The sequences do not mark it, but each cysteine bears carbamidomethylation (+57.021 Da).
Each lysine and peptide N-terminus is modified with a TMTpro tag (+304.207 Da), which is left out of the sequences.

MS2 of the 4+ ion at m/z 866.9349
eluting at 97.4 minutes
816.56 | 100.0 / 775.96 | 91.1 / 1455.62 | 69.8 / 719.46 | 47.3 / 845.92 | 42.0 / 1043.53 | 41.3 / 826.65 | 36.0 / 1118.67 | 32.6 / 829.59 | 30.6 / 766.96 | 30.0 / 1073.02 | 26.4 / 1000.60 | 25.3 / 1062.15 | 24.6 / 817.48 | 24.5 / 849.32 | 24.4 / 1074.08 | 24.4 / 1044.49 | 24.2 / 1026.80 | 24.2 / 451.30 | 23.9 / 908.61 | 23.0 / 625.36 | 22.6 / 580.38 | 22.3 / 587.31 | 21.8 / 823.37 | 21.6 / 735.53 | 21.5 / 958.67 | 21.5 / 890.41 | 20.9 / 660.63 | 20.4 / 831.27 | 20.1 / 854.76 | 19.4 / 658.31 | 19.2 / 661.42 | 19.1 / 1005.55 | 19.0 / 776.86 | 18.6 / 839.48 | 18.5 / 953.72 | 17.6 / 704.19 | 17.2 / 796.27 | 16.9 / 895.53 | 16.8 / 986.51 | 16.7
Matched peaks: y6+ 587.31 | b9++ 625.36 | y7+ 658.31 | b4+ 704.19 | b12++ 775.96 | y17++ 829.59 | b6+ 890.41 | y19++ 908.61 | y10+ 986.51 | b17++ 1005.55 | y11+ 1043.53 | y11+ M+1 1044.49 | b18++ 1062.15 | y22++ 1073.02 | b19++ 1118.67 | y15+ 1455.62
Peptide call: EAQAGETEEAETVSAMALLSVGAEQAQAAAAR (confidence 90%)
Error: +1.3 ppm
Matched intensity: 43%
Bond coverage: 14 of 31
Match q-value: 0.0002
Protein match: Histone deacetylase 5 (HDAC5, Q9UQL6)
Position in protein: 1074-1105
Protein's organism: Homo sapiens
Measured neutral mass: 3463.710 Da
Residues the ladder does not order: E1-A4, G5-E6, T7-E9, E11-T12, S14-A15, M16-A17, S20-V21, A23-Q25, Q27-R32

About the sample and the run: Sample species: Homo sapiens. Sample conditions: material: retina (macular punch inferior to fovea); mixed in multiplex: post-mortem interval 12 h and 18 h, 7 donors; fraction: high pH fraction 21% acetonitrile. For digestion, trypsin was used. Precursors were fragmented using CID; instrument: Orbitrap Eclipse. Fragments were measured at unit resolution, so match them within 0.5 m/z.